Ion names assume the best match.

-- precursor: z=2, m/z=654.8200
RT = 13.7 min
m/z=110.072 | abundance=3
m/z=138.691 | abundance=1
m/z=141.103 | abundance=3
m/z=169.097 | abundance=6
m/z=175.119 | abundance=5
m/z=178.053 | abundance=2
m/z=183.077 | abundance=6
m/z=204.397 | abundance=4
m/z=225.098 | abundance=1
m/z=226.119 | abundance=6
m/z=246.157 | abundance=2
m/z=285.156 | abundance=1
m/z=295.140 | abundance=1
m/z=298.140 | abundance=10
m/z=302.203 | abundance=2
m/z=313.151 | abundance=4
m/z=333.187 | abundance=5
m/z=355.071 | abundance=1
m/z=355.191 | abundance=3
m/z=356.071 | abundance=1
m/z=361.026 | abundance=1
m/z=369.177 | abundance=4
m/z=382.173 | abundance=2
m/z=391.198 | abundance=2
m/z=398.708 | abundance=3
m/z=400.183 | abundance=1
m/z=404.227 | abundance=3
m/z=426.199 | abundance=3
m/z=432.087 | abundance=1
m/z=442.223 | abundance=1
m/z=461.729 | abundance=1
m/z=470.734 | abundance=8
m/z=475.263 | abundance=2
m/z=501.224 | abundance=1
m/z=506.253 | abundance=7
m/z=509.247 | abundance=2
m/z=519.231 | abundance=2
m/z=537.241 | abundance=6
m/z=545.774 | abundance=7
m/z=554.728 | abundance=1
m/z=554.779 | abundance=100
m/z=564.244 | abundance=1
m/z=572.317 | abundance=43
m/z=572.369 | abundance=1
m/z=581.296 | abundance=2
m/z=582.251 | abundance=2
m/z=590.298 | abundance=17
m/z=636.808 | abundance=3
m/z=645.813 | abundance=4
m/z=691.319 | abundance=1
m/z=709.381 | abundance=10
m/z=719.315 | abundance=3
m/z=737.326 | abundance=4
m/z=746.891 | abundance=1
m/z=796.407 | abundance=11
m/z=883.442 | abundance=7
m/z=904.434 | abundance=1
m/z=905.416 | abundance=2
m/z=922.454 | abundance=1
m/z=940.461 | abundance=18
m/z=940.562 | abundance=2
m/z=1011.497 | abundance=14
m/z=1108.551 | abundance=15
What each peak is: 554.779 = y12++ | 572.317 = y6 | 940.461 = y10 | 590.298 = y13++ | 1108.551 = y12 | 1011.497 = y11 | 796.407 = y8 | 709.381 = y7 | 298.140 = b3 | 470.734 = y10++ | 545.774 = y12-H2O++ | 506.253 = y11++ | 883.442 = y9 | 537.241 = int. PAGSSH | 169.097 = int. AP | 183.077 = b2-H2O | 226.119 = int. PAG | 175.119 = y1 | 333.187 = y3 | 645.813 = precursor-H2O++ | 313.151 = int. PAGS | 369.177 = b4 | 737.326 = b8 | 141.103 = int. AP-CO | 404.227 = y4 | 719.315 = b8-H2O | 355.191 = y7++ | 110.072 = imm(H) | 398.708 = y8++ | 426.199 = b5 | 581.296 = y13-H2O++ | 582.251 = b7-H2O | 246.157 = y2 | 475.263 = y5 | 905.416 = b10 | 442.223 = y9++ | 400.183 = int. PAGSS | 922.454 = y10-H2O | 461.729 = y10-H2O++ | 225.098 = int. SH
Ranked matches:
* [Acetyl]-SAPAGSSHPAASAR	99%
Formula: C53H85N19O20
Theoretical neutral mass: 1307.6218 Da
Cleavages seen: 13 of 13
Precursor neutral mass: 1307.625 Da

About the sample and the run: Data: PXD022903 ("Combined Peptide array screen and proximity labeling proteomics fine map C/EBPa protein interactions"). Sample source (organism): Homo sapiens. Sample details: strain: NB4; material: cells; genotype: BirA* ligase only (control); extract: neutravidin pulldown of biotinylated proteins; method: BioID, label-free DDA, Q Exactive HF-X. Cleaved with trypsin. Fragmentation by HCD.